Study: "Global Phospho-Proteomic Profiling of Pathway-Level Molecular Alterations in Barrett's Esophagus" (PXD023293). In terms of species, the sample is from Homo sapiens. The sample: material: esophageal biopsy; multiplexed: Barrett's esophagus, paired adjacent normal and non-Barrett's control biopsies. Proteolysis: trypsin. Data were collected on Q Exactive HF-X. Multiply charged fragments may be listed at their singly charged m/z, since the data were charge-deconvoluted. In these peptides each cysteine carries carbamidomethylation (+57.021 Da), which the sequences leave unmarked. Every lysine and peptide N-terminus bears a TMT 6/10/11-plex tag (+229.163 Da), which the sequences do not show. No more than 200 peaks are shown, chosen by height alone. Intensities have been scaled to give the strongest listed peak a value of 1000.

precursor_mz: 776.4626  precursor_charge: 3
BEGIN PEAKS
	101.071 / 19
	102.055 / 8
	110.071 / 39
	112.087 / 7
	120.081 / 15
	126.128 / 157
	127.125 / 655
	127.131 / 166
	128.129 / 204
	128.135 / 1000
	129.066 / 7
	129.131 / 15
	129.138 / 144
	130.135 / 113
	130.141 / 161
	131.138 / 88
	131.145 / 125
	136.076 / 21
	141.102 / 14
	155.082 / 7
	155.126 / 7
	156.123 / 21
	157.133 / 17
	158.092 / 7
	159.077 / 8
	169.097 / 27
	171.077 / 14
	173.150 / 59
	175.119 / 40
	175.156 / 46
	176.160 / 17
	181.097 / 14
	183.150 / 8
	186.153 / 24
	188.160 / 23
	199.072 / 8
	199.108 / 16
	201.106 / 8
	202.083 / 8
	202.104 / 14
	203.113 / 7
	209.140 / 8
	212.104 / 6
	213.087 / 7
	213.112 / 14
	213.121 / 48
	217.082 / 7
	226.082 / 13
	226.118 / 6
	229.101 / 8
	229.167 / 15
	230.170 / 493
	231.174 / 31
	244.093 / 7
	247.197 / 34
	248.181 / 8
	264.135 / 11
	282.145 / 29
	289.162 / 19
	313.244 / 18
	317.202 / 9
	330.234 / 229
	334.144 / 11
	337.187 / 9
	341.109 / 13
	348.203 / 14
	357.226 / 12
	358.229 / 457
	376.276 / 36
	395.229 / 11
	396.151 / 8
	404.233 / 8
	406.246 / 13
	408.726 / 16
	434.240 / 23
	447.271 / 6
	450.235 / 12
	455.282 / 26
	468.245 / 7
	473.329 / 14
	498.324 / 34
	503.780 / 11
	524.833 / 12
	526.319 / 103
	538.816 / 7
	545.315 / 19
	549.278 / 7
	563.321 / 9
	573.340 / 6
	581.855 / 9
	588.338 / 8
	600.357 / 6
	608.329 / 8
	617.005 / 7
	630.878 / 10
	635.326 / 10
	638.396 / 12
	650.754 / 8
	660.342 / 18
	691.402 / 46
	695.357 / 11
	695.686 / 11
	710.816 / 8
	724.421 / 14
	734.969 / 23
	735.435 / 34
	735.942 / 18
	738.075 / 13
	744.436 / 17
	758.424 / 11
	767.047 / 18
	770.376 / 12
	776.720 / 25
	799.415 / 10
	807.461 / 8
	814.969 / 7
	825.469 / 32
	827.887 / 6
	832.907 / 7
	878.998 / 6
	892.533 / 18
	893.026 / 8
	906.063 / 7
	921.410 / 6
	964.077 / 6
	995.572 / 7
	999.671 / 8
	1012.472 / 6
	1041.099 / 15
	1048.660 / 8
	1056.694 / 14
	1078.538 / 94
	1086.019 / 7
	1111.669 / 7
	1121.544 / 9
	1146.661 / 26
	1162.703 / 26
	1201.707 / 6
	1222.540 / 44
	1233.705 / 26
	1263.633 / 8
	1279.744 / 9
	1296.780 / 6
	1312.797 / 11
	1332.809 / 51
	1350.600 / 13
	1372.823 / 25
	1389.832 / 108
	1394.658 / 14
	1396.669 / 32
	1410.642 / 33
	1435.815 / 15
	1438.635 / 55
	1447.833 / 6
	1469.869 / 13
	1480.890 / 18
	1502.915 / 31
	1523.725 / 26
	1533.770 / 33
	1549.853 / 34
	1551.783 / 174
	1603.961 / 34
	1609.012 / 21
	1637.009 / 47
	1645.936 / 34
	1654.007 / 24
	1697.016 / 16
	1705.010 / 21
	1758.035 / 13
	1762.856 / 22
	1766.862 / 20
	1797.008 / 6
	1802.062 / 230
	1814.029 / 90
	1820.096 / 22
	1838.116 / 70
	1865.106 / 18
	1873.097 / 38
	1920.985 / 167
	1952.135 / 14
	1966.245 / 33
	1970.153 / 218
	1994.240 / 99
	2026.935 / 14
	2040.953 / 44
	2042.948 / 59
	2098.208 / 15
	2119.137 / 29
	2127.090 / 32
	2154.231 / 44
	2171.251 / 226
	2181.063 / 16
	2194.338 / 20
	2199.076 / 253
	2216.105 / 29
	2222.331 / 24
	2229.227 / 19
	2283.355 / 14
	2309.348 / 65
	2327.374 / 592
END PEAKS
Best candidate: QPAPTTIGGLNKKPMS
Conf.: 0.99
Alternative assignments: -
Molecular formula: C95[13C]12H182N23[15N]3O28S
Monoisotopic mass: 2326.3651 Da
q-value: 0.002
Source protein: Microtubule-associated protein 4 (MAP4, P27816)
Residues: 727-742
Cleavage: one end was not made by the enzyme
Assigned peaks:
334.14  y3
691.40  y4
1048.66  y5
524.83  y5++
1162.70  y6
581.86  y6++
638.40  y7++
1332.81  y8
1389.83  y9
1502.92  y10
1603.96  y11
1705.01  y12
1802.06  y13
1873.10  y14
1970.15  y15
358.23  b1
455.28  b2
526.32  b3
724.42  b5
825.47  b6
995.57  b8
1994.24  b13
2222.33  b15
1111.67  b15++
573.34  y6-NH3++
892.53  y13-H2O++
1952.14  y15-H2O
807.46  b6-H2O
330.23  a1
498.32  a3
1966.25  a13
2194.34  a15
2327.37  prec
468.25  int(PAPTT)
101.07  imm(Q)
230.17  intact tag
126.13  reporter ion
127.13  reporter ion
127.13  reporter ion
128.13  reporter ion
128.14  reporter ion
129.13  reporter ion
129.14  reporter ion
130.14  reporter ion
130.14  reporter ion
131.14  reporter ion
131.15  reporter ion
231.17  intact tag 13C